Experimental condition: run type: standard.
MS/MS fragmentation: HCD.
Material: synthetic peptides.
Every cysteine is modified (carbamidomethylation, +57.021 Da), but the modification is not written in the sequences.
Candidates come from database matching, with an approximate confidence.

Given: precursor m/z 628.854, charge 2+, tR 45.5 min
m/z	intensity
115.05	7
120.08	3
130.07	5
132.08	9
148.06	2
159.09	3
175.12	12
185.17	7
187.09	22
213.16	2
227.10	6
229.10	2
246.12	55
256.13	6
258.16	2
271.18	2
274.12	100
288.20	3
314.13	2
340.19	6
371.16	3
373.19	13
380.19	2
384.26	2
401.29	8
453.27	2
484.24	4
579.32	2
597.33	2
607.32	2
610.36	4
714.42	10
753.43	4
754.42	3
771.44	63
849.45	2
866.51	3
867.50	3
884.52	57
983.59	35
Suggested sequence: SWVIGSPEILR (99%)
Calculated mass: 1255.6925 Da
Intensity explained: 85%
Cleavages seen: 7 of 10
Interpreted peaks: 159.09 [imm W], 175.12 [y1], 185.17 [internal VI-CO], 213.16 [internal VI], 227.10 [internal PE], 246.12 [a2], 271.18 [y2-NH3], 274.12 [b2], 288.20 [y2], 314.13 [internal SPE], 340.19 [internal PEI], 371.16 [internal GSPE], 373.19 [b3], 384.26 [y3-NH3], 401.29 [y3], 453.27 [internal PEIL], 610.36 [y5-NH3], 714.42 [y6], 753.43 [y7-H2O], 754.42 [y7-NH3], 771.44 [y7], 866.51 [y8-H2O], 867.50 [y8-NH3], 884.52 [y8], 983.59 [y9]